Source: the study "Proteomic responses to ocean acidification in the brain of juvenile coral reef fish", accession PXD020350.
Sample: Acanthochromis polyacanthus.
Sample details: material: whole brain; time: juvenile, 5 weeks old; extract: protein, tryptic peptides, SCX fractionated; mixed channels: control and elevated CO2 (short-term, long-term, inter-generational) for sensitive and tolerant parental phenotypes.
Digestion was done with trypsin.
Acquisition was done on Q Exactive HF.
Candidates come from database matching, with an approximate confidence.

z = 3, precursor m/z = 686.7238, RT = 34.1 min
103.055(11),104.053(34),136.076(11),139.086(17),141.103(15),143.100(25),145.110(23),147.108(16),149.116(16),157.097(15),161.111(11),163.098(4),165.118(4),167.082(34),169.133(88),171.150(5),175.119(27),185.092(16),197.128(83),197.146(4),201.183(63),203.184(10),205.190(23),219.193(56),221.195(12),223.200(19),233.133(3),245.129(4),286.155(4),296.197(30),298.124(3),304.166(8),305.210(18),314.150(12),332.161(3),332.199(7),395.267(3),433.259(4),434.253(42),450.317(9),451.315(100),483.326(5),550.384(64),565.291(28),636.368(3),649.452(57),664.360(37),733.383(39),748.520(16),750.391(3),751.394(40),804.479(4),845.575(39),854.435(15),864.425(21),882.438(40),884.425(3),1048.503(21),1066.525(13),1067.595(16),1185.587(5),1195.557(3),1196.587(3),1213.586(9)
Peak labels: y1 +K(itraq8) (451.315); y2 +V (550.384); y3 +V (649.452); y4 +V (748.520); y5 +P (845.575); b1 +(itraq8)-E (434.253); b2 +M (565.291); b3 +V (664.360); b4 +S (751.394); b5 +M (882.438); b7 +PS (1066.525); b8 +F (1213.586); b4-H2O (733.383); b5-H2O (864.425); b7-H2O (1048.503); a3 (636.368); a5 (854.435); a8 (1185.587); int. PS-CO (157.097); int. PS-H2O (167.082); int. PV-CO (169.133); int. PS (185.092); int. PV (197.128); int. FP (245.129); int. PVV (296.197); int. PSF-H2O (314.150); int. PSF (332.161); immonium M (104.053); cleaved tag (305.210)
Sequences that fit: {"(itraq8)-EMVSMPSFPVVVK(itraq8)": "secure"}
Modified residues: an iTRAQ 8-plex tag on the N-terminus and an iTRAQ 8-plex tag on K13 | Calculated mass: 2057.1515 Da | Share of listed intensity explained: 67% | Cleavages seen: 11 of 12 | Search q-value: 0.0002 | Organism: Acanthochromis polyacanthus | Stretches of unproven order: P6-S7